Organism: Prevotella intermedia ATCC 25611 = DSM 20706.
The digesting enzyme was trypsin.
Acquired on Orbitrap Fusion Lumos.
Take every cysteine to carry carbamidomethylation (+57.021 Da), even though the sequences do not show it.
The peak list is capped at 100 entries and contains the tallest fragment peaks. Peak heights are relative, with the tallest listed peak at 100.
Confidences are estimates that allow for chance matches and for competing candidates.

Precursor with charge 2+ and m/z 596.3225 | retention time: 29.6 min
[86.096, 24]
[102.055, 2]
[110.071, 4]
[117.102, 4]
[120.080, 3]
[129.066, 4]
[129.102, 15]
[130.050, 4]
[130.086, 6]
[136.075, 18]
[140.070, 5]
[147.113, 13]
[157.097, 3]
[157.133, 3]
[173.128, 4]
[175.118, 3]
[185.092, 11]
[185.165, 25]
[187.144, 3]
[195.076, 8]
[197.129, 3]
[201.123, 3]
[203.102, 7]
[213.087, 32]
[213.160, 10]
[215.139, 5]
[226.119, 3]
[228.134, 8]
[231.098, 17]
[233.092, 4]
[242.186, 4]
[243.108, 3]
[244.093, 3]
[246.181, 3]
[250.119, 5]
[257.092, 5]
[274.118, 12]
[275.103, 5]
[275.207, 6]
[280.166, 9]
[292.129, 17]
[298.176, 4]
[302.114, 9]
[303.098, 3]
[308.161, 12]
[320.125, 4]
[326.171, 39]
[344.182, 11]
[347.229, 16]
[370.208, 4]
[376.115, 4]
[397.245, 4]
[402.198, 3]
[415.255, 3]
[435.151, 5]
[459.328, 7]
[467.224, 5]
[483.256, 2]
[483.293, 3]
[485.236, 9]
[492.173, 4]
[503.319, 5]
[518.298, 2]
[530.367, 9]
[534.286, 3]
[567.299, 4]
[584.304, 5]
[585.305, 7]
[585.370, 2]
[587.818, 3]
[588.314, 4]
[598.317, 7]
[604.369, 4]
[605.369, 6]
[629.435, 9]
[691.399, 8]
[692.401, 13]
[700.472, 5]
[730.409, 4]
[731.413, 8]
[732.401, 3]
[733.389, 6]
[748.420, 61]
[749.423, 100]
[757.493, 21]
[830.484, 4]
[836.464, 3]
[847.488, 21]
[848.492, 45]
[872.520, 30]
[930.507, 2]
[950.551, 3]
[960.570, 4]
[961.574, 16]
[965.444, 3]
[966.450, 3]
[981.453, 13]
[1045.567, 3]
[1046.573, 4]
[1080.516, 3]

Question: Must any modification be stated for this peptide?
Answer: Yes. On the peptide: acetylation on the N-terminus.

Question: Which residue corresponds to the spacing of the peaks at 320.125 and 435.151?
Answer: The observed gap, 115.026, agrees with the residue mass of aspartate (D), 115.027.

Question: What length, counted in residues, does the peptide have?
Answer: It has 11 residues.

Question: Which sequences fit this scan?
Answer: [+42.0106]-NYDGAVAALKK
Certainty: probable, 85%

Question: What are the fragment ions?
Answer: y9 (872.520), immonium L/I (86.096), y8 (757.493), immonium Y (136.075), a2 (292.129), y1-H2O (129.102), y1 (147.113), y5 (530.367), y6 (629.435), b2-H2O (302.114), internal GAV (228.134), y4 (459.328), y2 (275.207), y1-NH3 (130.086), b3 (435.151), y7 (700.472), b2 (320.125), a1 (129.066), b4 (492.173), b2-NH3 (303.098), internal DGA (244.093), y10^2 (518.298)